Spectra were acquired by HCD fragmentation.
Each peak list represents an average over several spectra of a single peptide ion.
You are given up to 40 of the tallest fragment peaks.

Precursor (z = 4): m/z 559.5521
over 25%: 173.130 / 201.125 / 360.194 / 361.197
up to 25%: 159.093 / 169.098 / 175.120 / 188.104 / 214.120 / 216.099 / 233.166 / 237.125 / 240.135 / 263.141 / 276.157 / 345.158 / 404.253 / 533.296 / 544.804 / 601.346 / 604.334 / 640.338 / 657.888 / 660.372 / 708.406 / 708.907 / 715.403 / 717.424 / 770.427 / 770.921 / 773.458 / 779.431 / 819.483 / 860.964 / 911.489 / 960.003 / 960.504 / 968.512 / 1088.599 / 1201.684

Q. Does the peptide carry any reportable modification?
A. None.

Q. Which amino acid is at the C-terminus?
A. Lysine, K.

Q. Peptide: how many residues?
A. It contains 19 residues.

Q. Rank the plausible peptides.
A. SLVNTYQDILKNELAEKEK
Confidence in the match: confident

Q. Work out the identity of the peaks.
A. 276.157 y2, 404.253 y3, 533.296 y4, 604.334 y5, 717.424 y6, 960.504 y8, 1088.599 y9, 544.804 y9++, 1201.684 y10, 601.346 y10++, 657.888 y11++, 715.403 y12++, 779.431 y13++, 860.964 y14++, 911.489 y15++, 968.512 y16++, 201.125 b2, 770.427 y13-H2O++, 770.921 y13-NH3++, 960.003 y16-NH3++, 173.130 a2, 188.104 internal NT-CO, 214.120 internal VN, 216.099 internal NT

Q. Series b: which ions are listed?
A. b2.

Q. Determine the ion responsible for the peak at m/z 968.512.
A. mz=968.512; ion=y16++; description=the last 16 residues (NTYQDILKNELAEKEK), charge 2+

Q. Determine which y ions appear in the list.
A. y2, y3, y4, y5, y6, y8, y9, y10, y11, y12, y13, y14, y15 and y16.